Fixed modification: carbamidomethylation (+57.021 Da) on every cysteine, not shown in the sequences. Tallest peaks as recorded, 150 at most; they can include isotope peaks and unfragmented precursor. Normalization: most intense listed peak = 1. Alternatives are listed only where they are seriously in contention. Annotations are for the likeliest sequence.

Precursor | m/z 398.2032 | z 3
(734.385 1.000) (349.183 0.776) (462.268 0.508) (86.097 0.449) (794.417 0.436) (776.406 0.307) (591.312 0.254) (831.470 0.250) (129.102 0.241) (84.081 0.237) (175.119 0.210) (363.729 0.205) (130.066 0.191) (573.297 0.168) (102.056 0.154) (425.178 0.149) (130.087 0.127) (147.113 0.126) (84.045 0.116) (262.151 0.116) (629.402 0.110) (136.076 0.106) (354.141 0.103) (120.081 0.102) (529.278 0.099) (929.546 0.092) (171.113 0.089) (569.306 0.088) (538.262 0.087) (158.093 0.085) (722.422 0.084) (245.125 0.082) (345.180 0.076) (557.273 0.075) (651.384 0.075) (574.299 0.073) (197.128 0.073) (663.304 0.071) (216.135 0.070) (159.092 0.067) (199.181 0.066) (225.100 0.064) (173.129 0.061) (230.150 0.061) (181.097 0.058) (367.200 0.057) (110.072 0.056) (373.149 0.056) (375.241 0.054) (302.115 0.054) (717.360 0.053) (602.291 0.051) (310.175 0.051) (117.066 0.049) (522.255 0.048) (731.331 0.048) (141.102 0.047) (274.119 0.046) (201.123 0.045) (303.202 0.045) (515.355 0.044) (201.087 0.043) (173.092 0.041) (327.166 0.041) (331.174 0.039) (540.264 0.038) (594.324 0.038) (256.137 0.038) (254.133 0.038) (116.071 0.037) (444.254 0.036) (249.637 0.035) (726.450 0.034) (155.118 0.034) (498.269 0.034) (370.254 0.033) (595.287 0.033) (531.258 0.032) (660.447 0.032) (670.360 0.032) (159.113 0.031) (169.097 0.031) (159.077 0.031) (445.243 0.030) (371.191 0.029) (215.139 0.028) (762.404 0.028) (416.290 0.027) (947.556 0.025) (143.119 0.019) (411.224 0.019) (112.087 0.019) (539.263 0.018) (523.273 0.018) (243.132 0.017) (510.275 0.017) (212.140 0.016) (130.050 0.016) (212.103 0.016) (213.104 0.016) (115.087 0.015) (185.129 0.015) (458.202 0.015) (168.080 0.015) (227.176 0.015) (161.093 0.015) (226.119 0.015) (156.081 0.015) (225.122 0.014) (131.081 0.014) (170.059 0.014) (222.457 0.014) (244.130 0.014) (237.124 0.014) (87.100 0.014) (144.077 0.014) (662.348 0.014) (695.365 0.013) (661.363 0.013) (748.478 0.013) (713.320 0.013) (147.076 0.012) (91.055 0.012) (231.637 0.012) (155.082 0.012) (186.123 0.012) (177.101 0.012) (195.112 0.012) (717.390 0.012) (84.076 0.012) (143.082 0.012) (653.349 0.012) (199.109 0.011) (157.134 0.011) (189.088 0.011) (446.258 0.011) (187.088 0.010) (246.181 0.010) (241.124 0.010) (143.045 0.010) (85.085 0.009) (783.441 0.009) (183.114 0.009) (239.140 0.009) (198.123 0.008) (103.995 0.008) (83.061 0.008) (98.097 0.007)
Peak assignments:
| m/z | ion |
|---|---|
| 175.119 | y1+ |
| 262.151 | y2+ |
| 349.183 | y3+ |
| 462.268 | y4+ |
| 231.637 | y4++ |
| 591.312 | y5+ |
| 662.348 | y6+ |
| 230.150 | b2+ |
| 345.180 | b3+ |
| 173.092 | b3++ |
| 531.258 | b4+ |
| 602.291 | b5+ |
| 731.331 | b6+ |
| 158.093 | y1-NH3+ |
| 245.125 | y2-NH3+ |
| 331.174 | y3-H2O+ |
| 444.254 | y4-H2O+ |
| 445.243 | y4-NH3+ |
| 573.297 | y5-H2O+ |
| 212.140 | b2-H2O+ |
| 327.166 | b3-H2O+ |
| 713.320 | b6-H2O+ |
| 574.299 | a5+ |
| 373.149 | int DWA |
| 84.045 | E-H2O immonium |
| 84.081 | K-NH3 immonium |
| 86.097 | L/I immonium |
| 102.056 | E immonium |
| 112.087 | R-NH3 immonium |
| 159.092 | W immonium |
| 85.085 | K-NH3 immonium M+1 |
| 87.100 | L/I immonium M+1 |
Possible sequences:
* TKDWAELSSR 0.99
Modifications: none
Calculated mass: 1191.5884 Da
Explained intensity: 37%
Cleavages seen: 8 of 9
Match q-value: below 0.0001
Order taken from the database: T1-K2

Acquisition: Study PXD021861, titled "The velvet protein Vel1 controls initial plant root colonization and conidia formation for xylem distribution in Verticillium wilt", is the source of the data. The sample analysed here came from Verticillium dahliae JR2. Sample details: strain: JR2; material: mycelium; medium: potato dextrose medium; time: 72 h growth; extract: GFP-Trap affinity pull-down. The peptides come from proteins digested with trypsin. Acquisition instrument: Q Exactive HF. These are deconvoluted peaks, so an ion of higher charge, the precursor included, can appear at its 1+ m/z.